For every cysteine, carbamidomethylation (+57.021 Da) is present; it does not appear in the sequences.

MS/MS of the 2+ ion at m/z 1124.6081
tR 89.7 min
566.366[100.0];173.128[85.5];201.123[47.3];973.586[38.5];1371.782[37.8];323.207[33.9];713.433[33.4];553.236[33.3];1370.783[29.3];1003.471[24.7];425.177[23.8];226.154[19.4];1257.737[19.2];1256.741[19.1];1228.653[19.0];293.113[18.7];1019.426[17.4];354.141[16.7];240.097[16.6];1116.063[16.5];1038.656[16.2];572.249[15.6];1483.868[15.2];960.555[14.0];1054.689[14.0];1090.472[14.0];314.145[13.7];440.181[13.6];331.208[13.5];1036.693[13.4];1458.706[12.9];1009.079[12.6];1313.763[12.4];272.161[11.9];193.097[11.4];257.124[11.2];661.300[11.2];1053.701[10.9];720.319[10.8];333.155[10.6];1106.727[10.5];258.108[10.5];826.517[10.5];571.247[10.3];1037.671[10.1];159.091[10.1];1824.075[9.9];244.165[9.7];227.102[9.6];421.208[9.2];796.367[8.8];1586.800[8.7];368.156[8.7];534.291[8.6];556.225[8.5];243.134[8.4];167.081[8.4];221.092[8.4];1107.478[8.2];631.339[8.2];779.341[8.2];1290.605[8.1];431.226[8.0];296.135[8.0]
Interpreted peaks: 244.17: y2 +PK | 566.37: y5 +PPK | 713.43: y6 +F | 826.52: y7 +L | 973.59: y8 +F | 1256.74: y11 +PSV | 1313.76: y12 +G | 1370.78: y13 +G | 1483.87: y14 +L | 226.15: y2-H2O | 323.21: internal-PPK | 431.23: internal-PSVF | 1257.74: y11 iso1 | 1371.78: y13 iso1
What it could be:
1. PCPAPELLGGPSVFLFPPKPK (prob. 90%)
Theoretical neutral mass: 2247.2126 Da; Mass error: -4.9 ppm; Intensity explained: 34%; Observed mass: 2247.202 Da; Peptide ends: one end was not made by the enzyme; Residues the ladder does not order: P1-L7, P11-V13, P17-K19, P20-K21

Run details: The sample was obtained from Homo sapiens. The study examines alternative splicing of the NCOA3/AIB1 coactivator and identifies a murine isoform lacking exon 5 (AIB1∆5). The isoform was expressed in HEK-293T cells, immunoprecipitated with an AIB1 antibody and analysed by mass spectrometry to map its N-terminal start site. The sample: strain: HEK-293T; material: cells; genotype: transient overexpression of murine AIB1 exon 5 skipped isoform (AIB1∆5); time: 24 h after transfection; treatment: pull-down with anti-AIB1 antibody; extract: AIB1 immunoprecipitate. Protein digestion was performed with trypsin. Note that the data were acquired on Orbitrap Fusion Lumos with HCD fragmentation.